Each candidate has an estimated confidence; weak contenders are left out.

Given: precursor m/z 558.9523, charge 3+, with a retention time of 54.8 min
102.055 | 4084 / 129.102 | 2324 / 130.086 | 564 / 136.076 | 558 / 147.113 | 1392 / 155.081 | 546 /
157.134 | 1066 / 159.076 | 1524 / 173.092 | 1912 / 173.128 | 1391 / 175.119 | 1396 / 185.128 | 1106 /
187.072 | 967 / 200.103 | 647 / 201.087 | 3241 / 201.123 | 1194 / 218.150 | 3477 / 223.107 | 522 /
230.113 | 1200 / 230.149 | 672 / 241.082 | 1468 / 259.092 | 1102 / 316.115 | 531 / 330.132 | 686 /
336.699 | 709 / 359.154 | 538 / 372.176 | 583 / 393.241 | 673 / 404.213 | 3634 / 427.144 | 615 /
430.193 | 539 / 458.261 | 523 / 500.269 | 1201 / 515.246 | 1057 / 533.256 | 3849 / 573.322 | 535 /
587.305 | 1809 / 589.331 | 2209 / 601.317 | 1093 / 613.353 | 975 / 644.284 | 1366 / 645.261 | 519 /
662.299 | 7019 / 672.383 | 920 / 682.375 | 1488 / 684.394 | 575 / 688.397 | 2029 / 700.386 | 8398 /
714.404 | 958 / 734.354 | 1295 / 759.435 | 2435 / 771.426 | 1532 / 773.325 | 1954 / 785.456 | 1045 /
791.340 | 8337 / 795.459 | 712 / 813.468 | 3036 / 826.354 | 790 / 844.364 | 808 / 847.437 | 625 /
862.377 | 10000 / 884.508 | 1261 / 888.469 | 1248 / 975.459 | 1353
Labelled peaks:
mz,ion
147.113,y1 +K
218.150,y2 +A
404.213,y4 +GE
533.256,y5 +E
662.299,y6 +E
791.340,y7 +E
862.377,y8 +A
975.459,y9 +L
201.123,b2 +VT
458.261,b4 +KE
587.305,b5 +E
700.386,b6 +L
813.468,b7 +L
884.508,b8 +A
129.102,y1-H2O
130.086,y1-NH3
515.246,y5-H2O
644.284,y6-H2O
773.325,y7-H2O
844.364,y8-H2O
682.375,b6-H2O
795.459,b7-H2O
173.128,a2
157.134,int. LA-CO
159.076,int. EG-CO
173.092,int. AE-CO
185.128,int. LA
187.072,int. EG
201.087,int. AE
230.149,int. TK
241.082,int. EE-H2O
259.092,int. EE
316.115,int. EEG
330.132,int. AEE
372.176,int. EEL
500.269,int. KEEL
102.055,E immonium
Best hit: VTKEELLAEEEGEAK - 99%
Chemical formula: C71H119N17O29 | Error: -0.5 ppm | Explained intensity: 77% | Backbone bonds with an ion: 11 of 14 | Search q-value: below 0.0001 | Order not fixed by the main ion series: V1-T2, K3-E4, G12-E13

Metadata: Digestion of the proteins employed trypsin. Instrument: Orbitrap Exploris 480; fragmentation: HCD.